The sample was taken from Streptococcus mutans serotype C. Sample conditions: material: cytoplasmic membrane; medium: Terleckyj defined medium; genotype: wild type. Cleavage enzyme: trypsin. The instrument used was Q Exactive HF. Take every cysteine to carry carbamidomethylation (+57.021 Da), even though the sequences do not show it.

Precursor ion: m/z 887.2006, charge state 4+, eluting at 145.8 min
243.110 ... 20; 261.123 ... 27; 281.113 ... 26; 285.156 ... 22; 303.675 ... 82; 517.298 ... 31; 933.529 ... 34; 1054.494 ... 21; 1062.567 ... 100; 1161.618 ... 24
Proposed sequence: NAVSTIFQSYNLLPYMTAQQNVETALDISSVK - 0.60
Observed mass: 3544.773 Da
Peak identities:
243.110 ... 20 <internal QN>; 261.123 ... 27 <internal PY>; 281.113 ... 26 <n/a>; 285.156 ... 22 <b3>; 303.675 ... 82 <n/a>; 517.298 ... 31 <n/a>; 933.529 ... 34 <y9>; 1054.494 ... 21 <n/a>; 1062.567 ... 100 <y10>; 1161.618 ... 24 <y11>